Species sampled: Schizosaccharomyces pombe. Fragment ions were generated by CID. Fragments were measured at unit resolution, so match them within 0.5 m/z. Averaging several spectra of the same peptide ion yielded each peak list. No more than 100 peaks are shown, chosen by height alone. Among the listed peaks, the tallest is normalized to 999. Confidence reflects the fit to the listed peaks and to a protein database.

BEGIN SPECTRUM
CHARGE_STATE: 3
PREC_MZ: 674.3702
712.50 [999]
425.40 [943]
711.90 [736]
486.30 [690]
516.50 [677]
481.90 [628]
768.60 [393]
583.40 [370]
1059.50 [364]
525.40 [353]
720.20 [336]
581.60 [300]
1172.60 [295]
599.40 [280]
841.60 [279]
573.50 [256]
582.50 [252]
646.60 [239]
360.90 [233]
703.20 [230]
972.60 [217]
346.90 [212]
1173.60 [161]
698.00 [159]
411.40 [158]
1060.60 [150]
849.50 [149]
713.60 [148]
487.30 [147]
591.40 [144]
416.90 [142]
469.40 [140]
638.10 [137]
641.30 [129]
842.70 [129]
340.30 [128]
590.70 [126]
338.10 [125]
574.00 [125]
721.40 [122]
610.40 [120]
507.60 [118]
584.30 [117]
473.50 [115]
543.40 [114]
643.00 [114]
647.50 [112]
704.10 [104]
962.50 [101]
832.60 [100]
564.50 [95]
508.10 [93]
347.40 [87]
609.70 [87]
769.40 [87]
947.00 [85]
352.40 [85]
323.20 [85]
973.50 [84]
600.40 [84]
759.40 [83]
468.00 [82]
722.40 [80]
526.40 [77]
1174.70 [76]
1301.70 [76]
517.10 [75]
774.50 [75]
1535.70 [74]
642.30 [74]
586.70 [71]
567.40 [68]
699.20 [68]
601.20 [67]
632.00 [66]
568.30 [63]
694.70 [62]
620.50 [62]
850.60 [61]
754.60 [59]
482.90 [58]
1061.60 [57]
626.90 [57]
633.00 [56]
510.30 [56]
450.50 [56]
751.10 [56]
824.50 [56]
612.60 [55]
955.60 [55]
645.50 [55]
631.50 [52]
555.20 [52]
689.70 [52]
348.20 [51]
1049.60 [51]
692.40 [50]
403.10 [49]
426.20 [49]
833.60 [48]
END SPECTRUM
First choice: RVVNNHELSMEIIPNKK (confidence 99%)
Mods: none
Elemental formula: C87H149N27O26S
Explained intensity: 59%
Cleavages seen: 9 of 16
Protein match: Probable UTP--glucose-1-phosphate uridylyltransferase (fyu1, P78811)
Taxon: Schizosaccharomyces pombe
Fragment matches: y6 at 712.50 | b7++ at 425.40 | b12++ at 711.90 | y4 at 486.30 | b9-H2O++ at 516.50 | b8++ at 481.90 | b13++ at 768.60 | b5 at 583.40 | y9 at 1059.50 | b9++ at 525.40 | y12++ at 720.20 | y10 at 1172.60 | y5 at 599.40 | y7 at 841.60 | b6++ at 360.90 | y8 at 972.60 | y10 isotope at 1173.60 | y9 isotope at 1060.60 | b7 at 849.50 | y6 isotope at 713.60 | y4 isotope at 487.30 | y7 isotope at 842.70 | b10++ at 590.70 | b5 isotope at 584.30 | b8 at 962.50 | y8 isotope at 973.50 | y5 isotope at 600.40 | b13-H2O++ at 759.40 | y11 at 1301.70 | b7 isotope at 850.60 | y7-NH3 at 824.50 | b9 at 1049.60 | a6 at 692.40